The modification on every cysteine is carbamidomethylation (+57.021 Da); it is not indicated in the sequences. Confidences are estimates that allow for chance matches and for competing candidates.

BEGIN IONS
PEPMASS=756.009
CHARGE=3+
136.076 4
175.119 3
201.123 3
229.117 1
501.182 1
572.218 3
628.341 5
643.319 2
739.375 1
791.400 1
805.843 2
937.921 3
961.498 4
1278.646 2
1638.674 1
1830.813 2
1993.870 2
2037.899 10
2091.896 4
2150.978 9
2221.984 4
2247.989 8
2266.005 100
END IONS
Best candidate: not identified
Measured neutral mass: 2265.005 Da

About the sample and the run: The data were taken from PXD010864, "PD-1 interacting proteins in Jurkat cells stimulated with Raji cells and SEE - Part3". Sample: Homo sapiens. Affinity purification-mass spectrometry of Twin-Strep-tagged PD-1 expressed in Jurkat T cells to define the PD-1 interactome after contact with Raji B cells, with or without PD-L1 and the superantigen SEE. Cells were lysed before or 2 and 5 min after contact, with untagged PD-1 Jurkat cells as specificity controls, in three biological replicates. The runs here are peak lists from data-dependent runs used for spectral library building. Recorded for this sample: strain: Jurkat T cells with Raji B cells; material: cell lysate; extract: Strep-Tactin affinity purification of PD-1 complexes. Protease: trypsin. Tandem mass spectra were obtained on Orbitrap Fusion Lumos. The peak lists were processed by MaxQuant, which moves fragments of known charge to their 1+ m/z.